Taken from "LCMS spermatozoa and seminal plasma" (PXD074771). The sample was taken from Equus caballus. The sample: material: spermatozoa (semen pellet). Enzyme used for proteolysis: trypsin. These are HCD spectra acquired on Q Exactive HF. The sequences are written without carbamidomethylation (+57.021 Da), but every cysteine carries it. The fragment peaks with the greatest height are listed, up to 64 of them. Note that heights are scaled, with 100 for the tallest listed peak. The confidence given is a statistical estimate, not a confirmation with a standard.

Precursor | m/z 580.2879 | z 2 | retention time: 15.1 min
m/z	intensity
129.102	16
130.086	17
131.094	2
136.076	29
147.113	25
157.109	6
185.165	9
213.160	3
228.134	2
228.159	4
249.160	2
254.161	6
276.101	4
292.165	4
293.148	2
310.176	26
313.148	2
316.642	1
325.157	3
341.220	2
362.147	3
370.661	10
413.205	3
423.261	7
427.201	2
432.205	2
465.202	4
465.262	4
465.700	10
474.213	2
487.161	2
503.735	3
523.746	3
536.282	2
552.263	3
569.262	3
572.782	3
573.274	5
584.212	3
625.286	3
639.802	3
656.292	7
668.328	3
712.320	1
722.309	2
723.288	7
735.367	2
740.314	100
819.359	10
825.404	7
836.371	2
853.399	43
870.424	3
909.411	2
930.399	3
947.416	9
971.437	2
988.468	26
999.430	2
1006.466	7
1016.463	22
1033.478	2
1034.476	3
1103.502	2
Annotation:
* 276.101 = y2 +PC
* 432.205 = y3 +R
* 569.262 = y4 +H
* 656.292 = y5 +S
* 819.359 = y6 +Y
* 947.416 = y7 +Q
* 474.213 = y7++
* 523.746 = y8++ +V
* 213.160 = b2 +LV
* 341.220 = b3 +Q
* 465.202 = y7-H2O++
* 465.700 = y7-NH3++
* 185.165 = a2
* 136.076 = imm. Y
Rank 1: LVQYSHRPC
Conf.: 0.95
Chemical formula: C50H78N16O14S
Mass error: +0.7 ppm
Matched intensity: 19%
Bonds covered: 7 of 8
Order not fixed by the main ion series: P8-C9